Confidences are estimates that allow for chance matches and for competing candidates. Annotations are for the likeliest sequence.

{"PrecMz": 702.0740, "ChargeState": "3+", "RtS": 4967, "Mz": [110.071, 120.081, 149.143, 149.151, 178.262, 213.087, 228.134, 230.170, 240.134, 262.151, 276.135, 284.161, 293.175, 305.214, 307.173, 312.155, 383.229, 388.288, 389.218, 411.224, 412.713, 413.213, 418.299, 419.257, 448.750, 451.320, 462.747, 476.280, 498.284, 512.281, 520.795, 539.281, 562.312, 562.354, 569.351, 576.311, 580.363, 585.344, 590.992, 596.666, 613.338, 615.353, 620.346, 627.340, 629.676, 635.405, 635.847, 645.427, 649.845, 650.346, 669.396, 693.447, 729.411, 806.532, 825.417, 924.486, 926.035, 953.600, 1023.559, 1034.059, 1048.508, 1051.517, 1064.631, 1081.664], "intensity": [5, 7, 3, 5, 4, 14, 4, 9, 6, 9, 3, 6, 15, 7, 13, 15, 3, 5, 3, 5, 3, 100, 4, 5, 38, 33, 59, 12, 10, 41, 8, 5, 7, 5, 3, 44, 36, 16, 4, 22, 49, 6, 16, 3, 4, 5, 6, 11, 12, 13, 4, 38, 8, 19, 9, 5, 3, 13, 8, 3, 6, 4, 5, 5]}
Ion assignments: y1 (451.320), y2 (580.363), y3 (693.447), y4 (806.532), y5 (953.600), y6 (1081.664), b1 (419.257), b2 (476.280), b3 (613.338), b3^2+ (307.173), b5 (825.417), b5^2+ (413.213), b6 (924.486), b6^2+ (462.747), b7 (1023.559), b7^2+ (512.281), b8^2+ (576.311), b9^2+ (649.845), y2-H2O (562.354), y6-NH3 (1064.631), a3 (585.344), int PD (213.087), int VQ (228.134), int QF (276.135), int PDV (312.155), int QFL (389.218), int PDVV (411.224), int PDVVQ (539.281), H immonium (110.071), F immonium (120.081), tag ion (305.214), b9^2+ isotope (650.346)
Candidates:
  [TMTpro]-NGHPDVVQFLLEK[TMTpro] - 99%
PTMs: a TMTpro tag on the N-terminus and a TMTpro tag on K13
Formula: C84[13C]14H156N20[15N]4O26
Monoisotopic mass: 2103.1974 Da
Cleavages seen: 11 of 12
Source protein: NAD-capped RNA hydrolase NUDT12 (Nudt12, Q9DCN1)
Residues: 56-68
Taxon: Mus musculus
Residues the ladder does not order: P4-D5

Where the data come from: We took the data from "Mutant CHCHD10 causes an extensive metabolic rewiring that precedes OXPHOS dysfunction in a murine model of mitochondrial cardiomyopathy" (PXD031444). Sample origin: Mus musculus. Sample conditions: material: heart. Digestion protease: trypsin. Mass spectrometer: Orbitrap Fusion Lumos. Fragmentation method: HCD.